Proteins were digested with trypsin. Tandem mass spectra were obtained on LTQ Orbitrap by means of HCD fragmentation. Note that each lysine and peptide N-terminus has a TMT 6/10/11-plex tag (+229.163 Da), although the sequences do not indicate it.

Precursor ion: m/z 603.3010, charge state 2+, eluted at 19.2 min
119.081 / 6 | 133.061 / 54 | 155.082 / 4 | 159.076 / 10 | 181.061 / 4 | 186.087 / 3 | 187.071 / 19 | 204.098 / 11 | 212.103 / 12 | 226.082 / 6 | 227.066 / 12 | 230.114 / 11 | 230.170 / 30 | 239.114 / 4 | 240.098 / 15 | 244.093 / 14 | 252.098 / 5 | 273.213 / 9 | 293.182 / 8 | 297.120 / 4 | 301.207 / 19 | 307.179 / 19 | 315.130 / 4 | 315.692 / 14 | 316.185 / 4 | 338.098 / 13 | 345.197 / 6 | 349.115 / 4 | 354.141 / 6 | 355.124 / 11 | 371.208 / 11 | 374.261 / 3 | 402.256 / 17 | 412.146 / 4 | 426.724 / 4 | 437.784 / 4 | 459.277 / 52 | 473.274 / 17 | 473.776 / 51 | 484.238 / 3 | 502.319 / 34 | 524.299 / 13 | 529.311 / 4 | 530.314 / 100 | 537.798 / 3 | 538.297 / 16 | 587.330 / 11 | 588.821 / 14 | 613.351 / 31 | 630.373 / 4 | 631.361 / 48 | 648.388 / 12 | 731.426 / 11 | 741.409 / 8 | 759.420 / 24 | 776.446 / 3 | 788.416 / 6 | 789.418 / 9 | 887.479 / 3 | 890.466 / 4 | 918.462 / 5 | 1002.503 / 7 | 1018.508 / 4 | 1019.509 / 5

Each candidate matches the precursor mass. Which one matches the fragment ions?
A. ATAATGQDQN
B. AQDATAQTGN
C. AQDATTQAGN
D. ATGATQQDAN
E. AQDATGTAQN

D, i.e. ATGATQQDAN. Count the b and y ions that match: 3 for A, 2 for B, 2 for C, 10 for D and 2 for E.

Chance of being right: 99%
Peaks accounted for:
  530.314 b4
  133.061 y1
  459.277 b3
  631.361 b5
  502.319 a4
  613.351 b5-H2O
  230.170 cleaved tag
  759.420 b6
  187.071 y2-NH3
  301.207 b1
  402.256 b2
  244.093 int(QD)
  212.103 int(TQ-H2O)
  230.114 int(TQ)
  204.098 y2
  731.426 a6
  159.076 int(TG)
  273.213 a1
  741.409 b6-H2O
  1002.503 b8
  315.130 int(QDA)
  186.087 y2-H2O
  887.479 b7
  374.261 a2